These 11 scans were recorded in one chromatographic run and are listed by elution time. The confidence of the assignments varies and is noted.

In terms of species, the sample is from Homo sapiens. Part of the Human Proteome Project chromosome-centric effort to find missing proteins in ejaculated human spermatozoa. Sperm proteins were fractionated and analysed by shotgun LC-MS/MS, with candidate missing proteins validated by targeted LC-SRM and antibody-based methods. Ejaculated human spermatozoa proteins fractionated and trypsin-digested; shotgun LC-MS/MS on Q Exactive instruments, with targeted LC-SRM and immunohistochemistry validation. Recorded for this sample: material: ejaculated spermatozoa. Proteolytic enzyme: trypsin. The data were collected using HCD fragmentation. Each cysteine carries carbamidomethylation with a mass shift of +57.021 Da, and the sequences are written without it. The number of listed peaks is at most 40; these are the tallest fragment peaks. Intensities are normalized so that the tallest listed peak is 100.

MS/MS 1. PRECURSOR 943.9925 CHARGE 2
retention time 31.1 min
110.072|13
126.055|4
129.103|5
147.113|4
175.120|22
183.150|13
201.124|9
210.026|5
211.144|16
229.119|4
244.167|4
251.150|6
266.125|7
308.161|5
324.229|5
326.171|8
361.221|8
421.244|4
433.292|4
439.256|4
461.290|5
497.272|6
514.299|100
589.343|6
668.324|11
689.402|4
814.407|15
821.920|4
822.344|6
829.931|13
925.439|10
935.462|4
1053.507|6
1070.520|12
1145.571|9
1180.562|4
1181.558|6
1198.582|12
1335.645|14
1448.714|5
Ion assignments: 110.072 [Imm-H], 175.120 [y(1)], 183.150 [int PL-CO], 201.124 [a(2)], 211.144 [int PL], 229.119 [b(2)], 251.150 [int LH], 266.125 [int HQ], 308.161 [b(3)-H2O], 324.229 [int PLL], 326.171 [b(3)], 421.244 [b(4)-H2O], 439.256 [b(4)], 461.290 [int PLLH], 497.272 [y(4)-NH3], 514.299 [y(4)], 589.343 [int PLLHQ], 668.324 [y(11) 2+], 689.402 [b(6)], 814.407 [y(7)], 829.931 [y(14) 2+], 925.439 [y(8)-NH3], 1053.507 [y(9)-NH3], 1070.520 [y(9)], 1180.562 [y(10)-H2O], 1181.558 [y(10)-NH3], 1198.582 [y(10)], 1335.645 [y(11)], 1448.714 [y(12)]
First choice: EVPLLHQQQGQDPLER
Reliability: very high, 99%
Not ruled out: none

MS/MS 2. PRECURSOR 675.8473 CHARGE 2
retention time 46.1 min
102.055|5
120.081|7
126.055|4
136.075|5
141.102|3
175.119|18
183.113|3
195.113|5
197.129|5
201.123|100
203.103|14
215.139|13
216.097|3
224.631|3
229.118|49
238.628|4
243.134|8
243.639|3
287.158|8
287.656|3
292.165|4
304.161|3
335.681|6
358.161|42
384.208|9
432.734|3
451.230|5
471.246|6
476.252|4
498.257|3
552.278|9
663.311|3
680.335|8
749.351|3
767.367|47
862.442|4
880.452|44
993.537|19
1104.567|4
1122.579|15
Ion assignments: 102.055 [Imm-E], 120.081 [Imm-F], 175.119 [y(1)], 201.123 [a(2)], 215.139 [int IE-CO], 216.097 [int SQ], 229.118 [b(2)], 243.134 [int IE], 304.161 [y(2)], 358.161 [b(3)], 451.230 [y(3)], 471.246 [b(4)], 552.278 [y(4)], 663.311 [y(5)-NH3], 680.335 [y(5)], 749.351 [y(6)-H2O], 767.367 [y(6)], 862.442 [y(7)-H2O], 880.452 [y(7)], 993.537 [y(8)], 1104.567 [y(9)-H2O], 1122.579 [y(9)]
First choice: DIEILSQTFER
Reliability: very high, 99%
Not ruled out: none

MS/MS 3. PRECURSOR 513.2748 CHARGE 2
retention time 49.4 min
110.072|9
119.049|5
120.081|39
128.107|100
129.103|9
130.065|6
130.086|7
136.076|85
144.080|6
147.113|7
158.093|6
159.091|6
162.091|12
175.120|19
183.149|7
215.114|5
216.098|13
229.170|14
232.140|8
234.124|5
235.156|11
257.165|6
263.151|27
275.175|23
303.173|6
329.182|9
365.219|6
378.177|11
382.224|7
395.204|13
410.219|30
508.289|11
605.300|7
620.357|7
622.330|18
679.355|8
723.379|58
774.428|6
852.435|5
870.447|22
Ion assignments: 120.081 [Imm-F], 128.107 [a(1)], 136.076 [Imm-Y], 158.093 [y(1)-NH3], 175.120 [y(1)], 215.114 [y(2)-NH3], 216.098 [int TN], 232.140 [y(2)], 275.175 [a(2)], 303.173 [b(2)], 329.182 [int TNL], 378.177 [y(3)-NH3], 395.204 [y(3)], 508.289 [y(4)], 605.300 [y(5)-NH3], 622.330 [y(5)], 723.379 [y(6)], 852.435 [y(7)-H2O], 870.447 [y(7)]
First choice: [Acetyl]-IFTNLYGR
Reliability: very high, 99%
Not ruled out: none

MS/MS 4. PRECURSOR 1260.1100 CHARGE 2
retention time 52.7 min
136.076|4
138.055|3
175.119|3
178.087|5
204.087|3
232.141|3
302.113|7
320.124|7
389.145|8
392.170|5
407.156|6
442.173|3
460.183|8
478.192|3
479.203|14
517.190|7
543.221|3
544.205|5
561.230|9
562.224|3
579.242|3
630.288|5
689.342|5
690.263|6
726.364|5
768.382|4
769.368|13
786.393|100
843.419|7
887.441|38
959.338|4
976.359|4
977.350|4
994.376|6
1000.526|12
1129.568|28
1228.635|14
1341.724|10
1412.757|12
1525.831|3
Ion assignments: 136.076 [Imm-Y], 175.119 [y(1)], 178.087 [a(1)], 232.141 [y(2)], 302.113 [b(2)-H2O], 320.124 [b(2)], 389.145 [b(3)-H2O], 392.170 [y(3)], 407.156 [b(3)], 460.183 [b(4)-H2O], 478.192 [b(4)], 479.203 [y(4)], 561.230 [b(5)-H2O], 579.242 [b(5)], 689.342 [y(6)], 768.382 [y(7)-H2O], 769.368 [y(7)-NH3], 786.393 [y(7)], 887.441 [y(8)], 976.359 [b(9)-H2O], 977.350 [b(9)-NH3], 994.376 [b(9)], 1000.526 [y(9)], 1129.568 [y(10)], 1228.635 [y(11)], 1341.724 [y(12)], 1412.757 [y(13)], 1525.831 [y(14)]
First choice: [Acetyl]-YNSATEGNDIALVEITPPISCGR
Reliability: very high, 99%
Not ruled out: none

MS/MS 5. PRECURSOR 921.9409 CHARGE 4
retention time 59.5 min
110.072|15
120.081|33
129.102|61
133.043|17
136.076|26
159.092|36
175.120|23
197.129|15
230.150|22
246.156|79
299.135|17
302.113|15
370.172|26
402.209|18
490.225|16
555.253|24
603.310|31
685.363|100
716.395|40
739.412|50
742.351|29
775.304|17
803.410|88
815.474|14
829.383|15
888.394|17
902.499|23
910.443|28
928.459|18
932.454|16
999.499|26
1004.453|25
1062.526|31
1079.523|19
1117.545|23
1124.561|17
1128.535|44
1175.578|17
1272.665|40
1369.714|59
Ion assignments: 133.043 [Imm-C(cam)], 159.092 [Imm-W], 175.120 [y(1)], 230.150 [b(2)], 246.156 [y(2)], 299.135 [int PSN], 302.113 [int WD], 370.172 [int PSNA], 490.225 [y(4)], 555.253 [int PSNAAN], 603.310 [y(5)], 685.363 [y(12) 2+], 716.395 [y(6)], 902.499 [y(8)], 1004.453 [b(9)], 1062.526 [y(9)], 1117.545 [b(10)], 1272.665 [y(11)], 1369.714 [y(12)]
First choice: TKPGCSMLEIWDVEDPSNAANPPLCSVLLEDAR
Reliability: high, 90%
Not ruled out: none

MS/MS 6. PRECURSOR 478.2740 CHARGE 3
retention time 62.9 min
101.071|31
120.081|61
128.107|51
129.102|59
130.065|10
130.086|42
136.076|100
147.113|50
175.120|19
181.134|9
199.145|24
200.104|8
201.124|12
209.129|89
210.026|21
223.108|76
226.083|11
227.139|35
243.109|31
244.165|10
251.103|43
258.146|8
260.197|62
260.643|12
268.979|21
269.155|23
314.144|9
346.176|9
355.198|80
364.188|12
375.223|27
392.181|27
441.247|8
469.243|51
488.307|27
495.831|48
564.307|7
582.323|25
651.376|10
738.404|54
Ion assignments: 101.071 [Imm-Q], 128.107 [a(1)], 129.102 [y(1)-H2O], 130.086 [y(1)-NH3], 136.076 [Imm-Y], 147.113 [y(1)], 199.145 [a(2)], 200.104 [int AQ], 201.124 [int LS], 209.129 [b(2)-H2O], 223.108 [int SY-CO], 227.139 [b(2)], 243.109 [int QN], 251.103 [int SY], 260.197 [y(2)], 314.144 [int AQN], 346.176 [int LSY-H2O], 355.198 [b(3)], 364.188 [int LSY], 375.223 [y(3)], 392.181 [int YLD], 441.247 [a(4)], 469.243 [b(4)], 488.307 [y(4)], 564.307 [b(5)-H2O], 582.323 [b(5)], 651.376 [y(5)], 738.404 [y(6)]
First choice: [Acetyl]-LAQNILSYLDLK
Reliability: very high, 99%
Not ruled out: none

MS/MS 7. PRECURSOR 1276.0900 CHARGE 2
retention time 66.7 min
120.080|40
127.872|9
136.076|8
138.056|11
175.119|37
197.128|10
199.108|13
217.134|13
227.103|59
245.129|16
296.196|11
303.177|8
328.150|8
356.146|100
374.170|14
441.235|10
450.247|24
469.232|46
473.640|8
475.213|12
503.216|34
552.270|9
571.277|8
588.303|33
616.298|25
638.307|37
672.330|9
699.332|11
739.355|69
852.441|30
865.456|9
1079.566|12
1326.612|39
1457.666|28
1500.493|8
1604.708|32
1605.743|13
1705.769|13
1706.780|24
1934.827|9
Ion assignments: 120.080 [Imm-F], 175.119 [y(1)], 199.108 [int PE-CO], 217.134 [a(2)], 227.103 [int PE], 245.129 [b(2)], 303.177 [y(2)], 356.146 [int PEE], 374.170 [b(3)], 450.247 [y(3)], 469.232 [int PEEL], 503.216 [b(4)], 588.303 [a(5)], 616.298 [b(5)], 638.307 [y(5)], 699.332 [b(6)-H2O], 739.355 [y(6)], 852.441 [y(7)], 1079.566 [y(9)], 1457.666 [y(12)], 1705.769 [y(14)], 1706.780 [y(14) 13C]
First choice: FPEELTQ[Deamidated]TFMSCNLITGMFQR
Reliability: low, 50%
Not ruled out: FPEELTQTFMSCNLITGMFQR selected as M+1 (low, 45%)
Either deamidation, or the instrument picked a heavier isotope.

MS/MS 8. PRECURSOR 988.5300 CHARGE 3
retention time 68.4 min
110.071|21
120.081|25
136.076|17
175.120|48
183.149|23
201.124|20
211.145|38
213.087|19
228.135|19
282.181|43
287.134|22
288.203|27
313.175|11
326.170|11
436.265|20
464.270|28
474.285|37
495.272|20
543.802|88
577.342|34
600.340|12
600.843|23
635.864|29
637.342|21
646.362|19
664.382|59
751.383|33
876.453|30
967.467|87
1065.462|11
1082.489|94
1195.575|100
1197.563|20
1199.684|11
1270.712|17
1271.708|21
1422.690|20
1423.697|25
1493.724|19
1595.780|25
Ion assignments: 110.071 [Imm-H], 136.076 [Imm-Y], 175.120 [y(1)], 183.149 [int LP-CO], 201.124 [int LS], 211.145 [int LP], 213.087 [int PD], 228.135 [int LN], 282.181 [int PLA], 287.134 [int TAN], 288.203 [y(2)], 326.170 [int PDL], 436.265 [a(4)], 464.270 [b(4)], 474.285 [y(3)], 495.272 [b(9) 2+], 543.802 [b(10) 2+], 577.342 [b(5)], 600.340 [b(11) 2+], 635.864 [b(12) 2+], 637.342 [y(4)], 646.362 [b(6)-H2O], 664.382 [b(6)], 751.383 [y(5)], 876.453 [b(8)], 967.467 [y(7)], 1065.462 [y(8)-NH3], 1082.489 [y(8)], 1195.575 [y(9)], 1199.684 [b(11)], 1270.712 [b(12)], 1271.708 [b(12) 13C], 1422.690 [y(11)], 1423.697 [y(11) 13C], 1493.724 [y(12)]
First choice: VLNHLSPDLPLAVTANLIDSENYWLR
Reliability: very high, 99%
Not ruled out: none

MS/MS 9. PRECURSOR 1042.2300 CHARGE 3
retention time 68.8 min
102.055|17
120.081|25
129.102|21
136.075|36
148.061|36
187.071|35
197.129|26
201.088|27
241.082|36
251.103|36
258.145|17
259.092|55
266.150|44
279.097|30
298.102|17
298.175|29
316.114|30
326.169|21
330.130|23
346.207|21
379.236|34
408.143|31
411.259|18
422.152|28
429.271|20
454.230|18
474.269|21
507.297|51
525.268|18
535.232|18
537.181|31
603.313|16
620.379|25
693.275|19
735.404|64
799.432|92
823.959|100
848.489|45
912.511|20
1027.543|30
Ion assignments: 102.055 [Imm-E], 120.081 [Imm-F], 129.102 [y(1)-H2O], 197.129 [b(2)-H2O], 258.145 [y(2)-NH3], 266.150 [int PPA], 298.175 [b(3)-H2O], 326.169 [int DIP], 346.207 [y(3)], 379.236 [int IPPA], 411.259 [b(4)-H2O], 422.152 [int NCF], 429.271 [b(4)], 454.230 [int PVEQ], 474.269 [y(4)], 525.268 [int PVEQA], 535.232 [int INCF], 603.313 [y(5)], 620.379 [int PPALQI], 799.432 [y(7)], 823.959 [y(15) 2+], 912.511 [y(8)], 1027.543 [y(9)]
First choice: ITTIINCFINSSIPPALQIDIPVEQAQK selected as M+1
Reliability: moderate, 75%
Not ruled out: ITTIIN[Deamidated]CFINSSIPPALQIDIPVEQAQK (very low, 5%); ITTIINCFIN[Deamidated]SSIPPALQIDIPVEQAQK (very low, 5%)

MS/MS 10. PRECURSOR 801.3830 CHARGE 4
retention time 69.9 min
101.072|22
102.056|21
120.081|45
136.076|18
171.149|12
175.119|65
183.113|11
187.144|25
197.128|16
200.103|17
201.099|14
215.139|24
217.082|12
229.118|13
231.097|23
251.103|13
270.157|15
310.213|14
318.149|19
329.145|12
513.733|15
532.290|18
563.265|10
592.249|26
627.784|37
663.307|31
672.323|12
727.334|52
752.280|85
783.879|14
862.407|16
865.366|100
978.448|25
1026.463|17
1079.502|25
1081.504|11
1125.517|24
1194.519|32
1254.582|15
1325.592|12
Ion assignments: 101.072 [Imm-Q], 102.056 [Imm-E], 175.119 [y(1)], 187.144 [int LT-CO], 197.128 [int LT-H2O], 200.103 [int AQ], 215.139 [int LT], 217.082 [int DT], 229.118 [int ID], 231.097 [int TE], 318.149 [b(3)], 329.145 [int EAQ], 513.733 [b(9) 2+], 563.265 [b(10) 2+], 592.249 [y(4)], 627.784 [b(11) 2+], 663.307 [b(12) 2+], 727.334 [b(13) 2+], 752.280 [y(5)], 783.879 [b(14) 2+], 865.366 [y(6)], 978.448 [y(7)], 1026.463 [b(9)], 1079.502 [y(8)], 1125.517 [b(10)], 1194.519 [y(9)], 1254.582 [b(11)], 1325.592 [b(12)]
First choice: M[Oxidation]GIDLVHDEVEAQLLTEVDTILCCQER
Reliability: very high, 99%
Not ruled out: none

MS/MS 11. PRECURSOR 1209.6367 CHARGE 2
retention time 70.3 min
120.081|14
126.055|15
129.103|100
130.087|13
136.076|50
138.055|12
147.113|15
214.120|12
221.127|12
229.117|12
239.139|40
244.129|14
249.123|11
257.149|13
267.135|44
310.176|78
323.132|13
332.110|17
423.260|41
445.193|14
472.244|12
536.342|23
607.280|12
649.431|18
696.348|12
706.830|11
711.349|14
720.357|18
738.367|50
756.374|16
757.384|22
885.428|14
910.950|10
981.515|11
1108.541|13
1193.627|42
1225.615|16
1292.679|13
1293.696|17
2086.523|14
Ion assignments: 129.103 [y(1)-H2O], 130.087 [y(1)-NH3], 136.076 [Imm-Y], 147.113 [y(1)], 214.120 [int VN], 229.117 [int LD], 244.129 [int DK], 257.149 [a(2)], 267.135 [b(2)-H2O], 310.176 [y(2)], 332.110 [int TDD], 423.260 [y(3)], 445.193 [int TDDL], 536.342 [y(4)], 649.431 [y(5)], 711.349 [b(12)-NH3 2+], 738.367 [b(6)-H2O], 756.374 [b(6)], 885.428 [b(7)], 1108.541 [b(9)-H2O], 1193.627 [y(10)], 1225.615 [b(10)]
First choice: [Acetyl]-ELDDKLEQLVNVTDDLLIYK
Reliability: high, 90%
Not ruled out: none